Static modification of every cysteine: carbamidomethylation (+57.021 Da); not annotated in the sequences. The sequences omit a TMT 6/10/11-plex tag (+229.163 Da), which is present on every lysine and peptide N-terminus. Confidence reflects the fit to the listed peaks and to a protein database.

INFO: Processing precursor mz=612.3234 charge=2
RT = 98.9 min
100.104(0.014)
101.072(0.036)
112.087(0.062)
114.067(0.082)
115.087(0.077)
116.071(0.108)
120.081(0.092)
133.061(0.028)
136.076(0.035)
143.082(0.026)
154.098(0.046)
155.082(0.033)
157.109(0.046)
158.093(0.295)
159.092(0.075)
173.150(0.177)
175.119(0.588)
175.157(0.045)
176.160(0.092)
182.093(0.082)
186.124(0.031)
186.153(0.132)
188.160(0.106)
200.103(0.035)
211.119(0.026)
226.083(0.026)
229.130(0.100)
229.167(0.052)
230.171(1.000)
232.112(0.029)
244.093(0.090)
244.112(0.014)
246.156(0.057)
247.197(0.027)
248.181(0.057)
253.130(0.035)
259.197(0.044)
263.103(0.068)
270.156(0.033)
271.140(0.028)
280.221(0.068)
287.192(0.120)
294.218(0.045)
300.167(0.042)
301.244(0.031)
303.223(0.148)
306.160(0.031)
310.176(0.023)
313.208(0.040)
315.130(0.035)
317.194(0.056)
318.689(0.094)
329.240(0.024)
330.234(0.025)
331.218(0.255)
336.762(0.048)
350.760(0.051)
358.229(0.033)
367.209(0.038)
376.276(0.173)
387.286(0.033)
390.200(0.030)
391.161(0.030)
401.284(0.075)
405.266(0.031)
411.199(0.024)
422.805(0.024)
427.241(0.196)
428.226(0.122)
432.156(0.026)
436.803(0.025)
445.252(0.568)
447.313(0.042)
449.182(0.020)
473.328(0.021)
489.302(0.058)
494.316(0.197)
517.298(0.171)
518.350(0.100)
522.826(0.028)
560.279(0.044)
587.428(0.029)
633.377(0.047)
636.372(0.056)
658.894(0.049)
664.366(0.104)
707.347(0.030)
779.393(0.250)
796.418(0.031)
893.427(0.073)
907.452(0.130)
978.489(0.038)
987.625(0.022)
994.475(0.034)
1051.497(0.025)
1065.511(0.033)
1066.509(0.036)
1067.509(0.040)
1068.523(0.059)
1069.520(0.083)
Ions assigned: y1 +R = 175.119; y2 +A = 246.156; y3 +A = 317.194; y4 +Q = 445.252; y5 +D = 560.279; y6 +F = 707.347; y7 +W = 893.427; b1 +T = 331.218; b2 +W = 517.298; b3 +F = 664.366; b4 +D = 779.393; b5 +Q = 907.452; b6 +A = 978.489; y1-H2O = 157.109; y1-NH3 = 158.093; y2-NH3 = 229.130; y3-NH3 = 300.167; y4-H2O = 427.241; y4-NH3 = 428.226; a1 = 303.223; a2 = 489.302; a3 = 636.372; int. QAA = 271.140; int. DQA = 315.130; int. FDQ = 391.161; int. WFD = 449.182; immonium Q = 101.072; immonium R-NH3 = 112.087; immonium F = 120.081; immonium W = 159.092; whole tag = 230.171
Assignment: TWFDQAAR, high
PTMs: only the fixed ones | Formula: C53[13C]4H83N14[15N]O15 | Explained intensity: 57% | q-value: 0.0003 | Measured neutral mass: 1222.632 Da

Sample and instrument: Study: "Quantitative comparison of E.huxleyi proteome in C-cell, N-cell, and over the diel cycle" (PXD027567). Sample from Emiliania huxleyi. The proteins were cleaved with trypsin. Fragmentation by HCD; spectra measured on Q Exactive HF.